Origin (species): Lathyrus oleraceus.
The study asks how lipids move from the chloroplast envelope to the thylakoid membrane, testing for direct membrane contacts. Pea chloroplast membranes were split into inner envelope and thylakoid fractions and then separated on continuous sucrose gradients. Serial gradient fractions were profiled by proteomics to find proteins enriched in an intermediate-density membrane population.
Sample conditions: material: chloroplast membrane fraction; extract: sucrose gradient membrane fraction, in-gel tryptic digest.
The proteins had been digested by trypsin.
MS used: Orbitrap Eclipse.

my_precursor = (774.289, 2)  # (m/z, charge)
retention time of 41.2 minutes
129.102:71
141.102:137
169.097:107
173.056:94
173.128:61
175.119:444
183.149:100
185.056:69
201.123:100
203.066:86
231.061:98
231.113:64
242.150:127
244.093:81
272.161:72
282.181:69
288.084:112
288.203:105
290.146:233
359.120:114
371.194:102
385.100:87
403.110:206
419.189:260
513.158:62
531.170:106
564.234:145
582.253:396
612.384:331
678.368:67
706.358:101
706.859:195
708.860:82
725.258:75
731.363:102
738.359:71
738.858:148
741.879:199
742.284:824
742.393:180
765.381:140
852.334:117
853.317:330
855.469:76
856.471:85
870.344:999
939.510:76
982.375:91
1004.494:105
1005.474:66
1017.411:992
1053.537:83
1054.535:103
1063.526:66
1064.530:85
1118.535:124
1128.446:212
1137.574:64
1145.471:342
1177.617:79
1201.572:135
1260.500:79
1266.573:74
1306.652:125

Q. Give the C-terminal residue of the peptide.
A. Arginine, written R.

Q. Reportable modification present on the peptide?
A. Affirmative: deamidation on N3 and carbamidomethylation on C8.

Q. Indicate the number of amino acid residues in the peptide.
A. Number of residues: 12.

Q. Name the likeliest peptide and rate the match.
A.
1) DGN(deam)DQFQC(cam)YEDR (confidence 98%)

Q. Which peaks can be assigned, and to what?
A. 173.056 b2, 175.119 y1, 203.066 int. N(deam)D-CO, 231.061 int. N(deam)D, 244.093 int. DQ, 288.084 b3, 290.146 y2, 359.120 int. N(deam)DQ, 385.100 b4-H2O, 403.110 b4, 419.189 y3, 513.158 b5-H2O, 531.170 b5, 582.253 y4, 725.258 y5-NH3, 742.284 y5, 852.334 y6-H2O, 853.317 y6-NH3, 870.344 y6, 1017.411 y7, 1128.446 y8-NH3, 1145.471 y8, 1260.500 y9

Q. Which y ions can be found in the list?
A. y1, y2, y3, y4, y5, y6, y7, y8 and y9.